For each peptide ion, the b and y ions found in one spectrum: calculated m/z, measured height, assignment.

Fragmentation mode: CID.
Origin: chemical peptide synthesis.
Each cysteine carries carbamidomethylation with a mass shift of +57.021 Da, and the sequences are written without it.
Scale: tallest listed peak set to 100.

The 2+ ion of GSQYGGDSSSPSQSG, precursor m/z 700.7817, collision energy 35
273.119	9	b3
291.130	3	y3
378.162	2	y4
436.183	32	b4
475.215	100	y5
493.204	8	b5
550.226	19	b6
562.247	89	y6
649.279	17	y7
665.253	57	b7
736.311	44	y8
752.285	12	b8
839.317	67	b9
851.338	11	y9
908.359	32	y10
926.349	73	b10
965.381	77	y11
1023.401	3	b11
1110.433	12	b12
1128.444	25	y12
1238.492	27	b13
1256.503	1	y13

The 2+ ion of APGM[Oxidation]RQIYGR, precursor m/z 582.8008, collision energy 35
175.119	13	y1
226.119	4	b3
232.140	15	y2
265.131	2	b5^2
329.160	1	b6^2
373.154	49	b4
395.204	25	y3
396.727	15	y6^2
467.234	33	b8^2
470.245	10	y7^2
495.745	11	b9^2
498.756	100	y8^2
508.288	56	y4
529.255	59	b5
547.282	32	y9^2
636.346	44	y5
657.314	8	b6
770.398	26	b7
792.448	20	y6
933.461	24	b8
939.483	1	y7
990.483	43	b9
996.504	2	y8

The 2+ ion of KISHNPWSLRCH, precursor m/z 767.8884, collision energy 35
242.186	1	b2
316.107	1	y2
329.218	2	b3
339.190	6	b6^2
432.230	2	b7^2
466.277	12	b4
472.209	8	y3
478.232	1	y7^2
535.253	10	y8^2
580.320	23	b5
585.293	9	y4
610.338	6	b10^2
647.299	23	y10^2
672.325	19	y5
677.373	12	b6
703.841	49	y11^2
858.404	2	y6
863.452	21	b7
950.484	3	b8
955.457	100	y7
1063.568	6	b9
1069.500	43	y8
1206.558	6	y9
1219.669	7	b10
1293.591	8	y10
1379.700	6	b11
1406.675	2	y11

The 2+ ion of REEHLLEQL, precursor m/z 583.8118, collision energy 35
260.160	9	y2
276.630	1	b4^2
286.151	2	b2
333.172	7	b5^2
389.203	11	y3
389.714	11	b6^2
415.194	4	b3
441.240	1	y7^2
454.235	27	b7^2
502.287	7	y4
518.265	100	b8^2
552.253	16	b4
615.371	3	y5
665.337	29	b5
752.430	3	y6
778.421	40	b6
881.473	1	y7
907.463	34	b7
1010.515	1	y8

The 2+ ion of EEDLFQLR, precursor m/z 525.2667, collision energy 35
175.119	10	y1
259.092	3	b2
282.169	1	y4^2
288.203	39	y2
338.711	1	y5^2
374.119	1	b3
396.224	4	y6^2
416.262	68	y3
487.203	4	b4
563.330	100	y4
634.272	3	b5
676.414	6	y5
762.330	2	b6
791.441	12	y6
875.415	1	b7
920.484	1	y7

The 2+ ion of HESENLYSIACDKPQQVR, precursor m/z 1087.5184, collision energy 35
354.141	3	b3
402.246	1	y3
483.183	1	b4
530.305	4	y4
551.277	2	y9^2
572.767	1	b10^2
597.226	7	b5
627.357	50	y5
651.335	2	y11^2
710.296	13	b12^2
710.310	13	b6
755.452	100	y6
774.343	2	b13^2
789.409	1	y13^2
846.430	9	y14^2
870.479	7	y7
873.374	24	b7
886.899	2	b15^2
954.468	35	y16^2
960.406	11	b8
1030.510	21	y8
1073.490	13	b9
1101.547	24	y9
1144.527	11	b10
1214.631	9	y10
1301.663	25	y11
1304.558	5	b11
1419.584	27	b12
1464.726	17	y12
1547.679	5	b13
1577.810	2	y13

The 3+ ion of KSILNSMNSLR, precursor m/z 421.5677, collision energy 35
165.113	1	b3^2
175.119	11	y1
188.121	1	y3^2
216.134	1	b2
221.655	1	b4^2
245.143	6	y4^2
278.676	1	b5^2
288.203	10	y2
310.663	4	y5^2
322.192	9	b6^2
329.218	7	b3
354.179	7	y6^2
375.235	16	y3
387.713	21	b7^2
411.200	7	y7^2
442.302	6	b4
444.734	11	b8^2
467.742	3	y8^2
488.250	7	b9^2
489.278	100	y4
524.284	6	y9^2
556.345	5	b5
567.800	13	y10^2
620.318	4	y5
643.377	20	b6
707.350	2	y6
774.418	3	b7
821.393	1	y7
888.461	1	b8
934.477	1	y8
975.493	1	b9

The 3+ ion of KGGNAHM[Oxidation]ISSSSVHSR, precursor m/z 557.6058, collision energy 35
175.119	4	y1
179.098	1	b4^2
186.124	1	b2
200.109	3	y3^2
243.145	3	b3
262.151	8	y2
283.146	11	b6^2
336.675	2	y6^2
356.663	37	b7^2
357.188	10	b4
399.210	30	y3
413.205	22	b8^2
423.707	4	y8^2
456.721	17	b9^2
480.249	55	y9^2
498.278	24	y4
500.237	17	b10^2
543.753	22	b11^2
553.767	1	y10^2
565.284	13	b6
585.310	19	y5
622.296	12	y11^2
636.804	20	b13^2
657.815	9	y12^2
672.342	20	y6
705.333	10	b14^2
712.320	5	b7
714.836	2	y13^2
743.347	16	y14^2
748.849	10	b15^2
759.374	26	y7
771.858	100	y15^2
825.404	4	b8
846.406	50	y8
959.490	23	y9
1106.526	1	y10
1243.585	1	y11

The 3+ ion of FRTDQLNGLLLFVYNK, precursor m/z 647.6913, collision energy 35
203.116	1	b3^2
261.156	9	y2
262.147	2	y4^2
304.177	2	b2
324.659	1	b5^2
335.682	2	y5^2
381.201	6	b6^2
392.224	4	y6^2
405.224	1	b3
424.219	34	y3
438.222	4	b7^2
448.766	7	y7^2
466.733	5	b8^2
505.308	8	y8^2
520.251	5	b4
523.275	65	b9^2
523.287	65	y4
533.818	3	y9^2
579.817	60	b10^2
590.840	9	y10^2
636.359	72	b11^2
670.356	100	y5
709.893	39	b12^2
759.427	25	b13^2
761.394	8	b6
783.440	77	y6
819.448	2	y14^2
840.959	33	b14^2
875.437	3	b7
896.524	46	y7
897.499	32	y15^2
897.981	32	b15^2
932.458	4	b8
1009.608	4	y8
1045.542	9	b9
1066.630	5	y9
1158.627	4	b10
1180.672	1	y10
1271.711	1	b11
1418.779	1	b12

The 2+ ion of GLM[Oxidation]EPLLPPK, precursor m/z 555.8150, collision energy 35
171.113	1	b2
244.166	4	y2
284.197	1	y5^2
318.148	3	b3
341.218	87	y3
397.245	1	y7^2
447.191	5	b4
454.302	5	y4
470.762	46	y8^2
527.304	8	y9^2
544.244	9	b5
567.386	1	y5
657.328	4	b6
664.439	14	y6
770.412	100	b7
793.482	15	y7
867.464	3	b8
940.517	7	y8
964.517	2	b9